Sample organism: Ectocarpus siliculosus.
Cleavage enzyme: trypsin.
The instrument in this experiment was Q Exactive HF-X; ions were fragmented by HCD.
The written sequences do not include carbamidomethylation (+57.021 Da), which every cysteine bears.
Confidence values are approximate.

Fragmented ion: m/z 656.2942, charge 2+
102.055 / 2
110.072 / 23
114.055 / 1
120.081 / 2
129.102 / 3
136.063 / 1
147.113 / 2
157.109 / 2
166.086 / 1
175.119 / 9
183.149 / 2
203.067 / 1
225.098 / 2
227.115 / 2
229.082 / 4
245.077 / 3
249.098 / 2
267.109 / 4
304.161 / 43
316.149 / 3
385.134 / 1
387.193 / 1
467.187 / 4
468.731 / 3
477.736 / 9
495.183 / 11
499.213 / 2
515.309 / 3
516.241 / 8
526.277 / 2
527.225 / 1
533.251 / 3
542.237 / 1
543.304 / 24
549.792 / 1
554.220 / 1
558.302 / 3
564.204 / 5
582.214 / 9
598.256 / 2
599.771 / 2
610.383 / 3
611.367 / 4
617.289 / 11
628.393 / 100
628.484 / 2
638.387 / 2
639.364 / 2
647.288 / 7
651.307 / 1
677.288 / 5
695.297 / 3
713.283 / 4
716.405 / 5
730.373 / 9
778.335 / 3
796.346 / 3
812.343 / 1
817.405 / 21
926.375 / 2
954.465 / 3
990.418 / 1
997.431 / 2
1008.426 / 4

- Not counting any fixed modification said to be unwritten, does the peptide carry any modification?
  Reportable modification: yes; acetylation on the N-terminus.

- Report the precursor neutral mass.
  Multiplying (m/z − 1.00728) by 2 gives a neutral mass of 1310.574 Da.

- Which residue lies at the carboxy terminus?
  It is arginine (R).

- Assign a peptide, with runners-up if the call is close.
  (+42.01)-ADEHSITPDER
Confidence in the match: 99%

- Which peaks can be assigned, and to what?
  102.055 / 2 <E immonium>
110.072 / 23 <H immonium>
114.055 / 1 <b1>
120.081 / 2 <?>
129.102 / 3 <?>
136.063 / 1 <?>
147.113 / 2 <?>
157.109 / 2 <y1-18>
166.086 / 1 <?>
175.119 / 9 <y1>
183.149 / 2 <?>
203.067 / 1 <?>
225.098 / 2 <int HS>
227.115 / 2 <?>
229.082 / 4 <b2>
245.077 / 3 <int DE>
249.098 / 2 <int EH-18>
267.109 / 4 <int EH>
304.161 / 43 <y2>
316.149 / 3 <?>
385.134 / 1 <?>
387.193 / 1 <?>
467.187 / 4 <a4>
468.731 / 3 <y8-18^2+>
477.736 / 9 <y8^2+>
495.183 / 11 <b4>
499.213 / 2 <y4-17>
515.309 / 3 <?>
516.241 / 8 <y4>
526.277 / 2 <?>
527.225 / 1 <?>
533.251 / 3 <y9-18^2+>
542.237 / 1 <?>
543.304 / 24 <?>
549.792 / 1 <?>
554.220 / 1 <a5>
558.302 / 3 <?>
564.204 / 5 <b5-18>
582.214 / 9 <b5>
598.256 / 2 <?>
599.771 / 2 <y10^2+>
610.383 / 3 <?>
611.367 / 4 <?>
617.289 / 11 <y5>
628.393 / 100 <?>
628.484 / 2 <?>
638.387 / 2 <?>
639.364 / 2 <?>
647.288 / 7 <parent-18^2+>
651.307 / 1 <?>
677.288 / 5 <b6-18>
695.297 / 3 <b6>
713.283 / 4 <?>
716.405 / 5 <?>
730.373 / 9 <y6>
778.335 / 3 <b7-18>
796.346 / 3 <b7>
812.343 / 1 <?>
817.405 / 21 <y7>
926.375 / 2 <?>
954.465 / 3 <y8>
990.418 / 1 <b9-18>
997.431 / 2 <?>
1008.426 / 4 <b9>
Probable second peptide in the scan: SDIANVDAGNEHA (2+, m/z 656.79): b2 203.067, y2 227.115, b3 316.149, y6 598.256, y7 713.283, y10 997.431